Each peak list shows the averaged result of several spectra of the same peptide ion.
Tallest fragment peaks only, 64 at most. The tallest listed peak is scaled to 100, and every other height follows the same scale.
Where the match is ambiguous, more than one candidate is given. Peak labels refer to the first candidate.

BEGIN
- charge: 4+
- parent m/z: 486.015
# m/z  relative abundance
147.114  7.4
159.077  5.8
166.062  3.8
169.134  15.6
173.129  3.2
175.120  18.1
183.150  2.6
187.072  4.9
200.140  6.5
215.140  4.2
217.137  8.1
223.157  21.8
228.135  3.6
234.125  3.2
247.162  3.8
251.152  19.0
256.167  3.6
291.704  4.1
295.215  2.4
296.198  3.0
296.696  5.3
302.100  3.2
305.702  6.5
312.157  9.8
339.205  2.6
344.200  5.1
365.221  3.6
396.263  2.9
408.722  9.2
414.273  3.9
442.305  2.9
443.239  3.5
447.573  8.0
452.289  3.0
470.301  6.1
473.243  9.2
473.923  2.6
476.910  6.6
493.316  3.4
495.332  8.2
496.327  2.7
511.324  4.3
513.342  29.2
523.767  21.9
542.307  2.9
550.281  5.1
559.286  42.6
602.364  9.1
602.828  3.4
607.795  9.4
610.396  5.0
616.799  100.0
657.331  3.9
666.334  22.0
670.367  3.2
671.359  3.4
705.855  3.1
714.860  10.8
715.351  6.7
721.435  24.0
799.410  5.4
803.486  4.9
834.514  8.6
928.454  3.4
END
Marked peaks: 175.120 is y1 +R; 344.200 is y5++; 408.722 is y6++ +E; 473.243 is y7++ +E; 523.767 is y8++ +T; 559.286 is y9++ +A; 616.799 is y10++ +D; 666.334 is y11++ +V; 714.860 is y12++ +P; 476.910 is y12+++; 200.140 is b2 +AK; 414.273 is b4 +IT; 513.342 is b5 +V; 610.396 is b6 +P; 305.702 is b6++; 443.239 is y3-NH3; 542.307 is y4-NH3; 670.367 is y5-NH3; 799.410 is y6-NH3; 928.454 is y7-NH3; 550.281 is y9-H2O++; 607.795 is y10-H2O++; 657.331 is y11-H2O++; 705.855 is y12-H2O++; 295.215 is b3-H2O; 296.198 is b3-NH3; 396.263 is b4-H2O; 495.332 is b5-H2O; 296.696 is b6-H2O++; 159.077 is internal-DA-CO; 187.072 is internal-DA; 215.140 is internal-IT; 228.135 is internal-QV; 312.157 is internal-PVD; 442.305 is internal-KITV; 496.327 is b5-H2O M+1; 715.351 is y12++ M+1
Interpretation: AKITVPVDATEEQVRER
Chance of being right: 99%
Could also be: none
Backbone bonds with an ion: 11 of 16
Organism: Escherichia coli
Order not shown by the fragments: A1-K2, I3-T4, Q13-E16

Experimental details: The sample derives from Escherichia coli. Fragmentation type: HCD.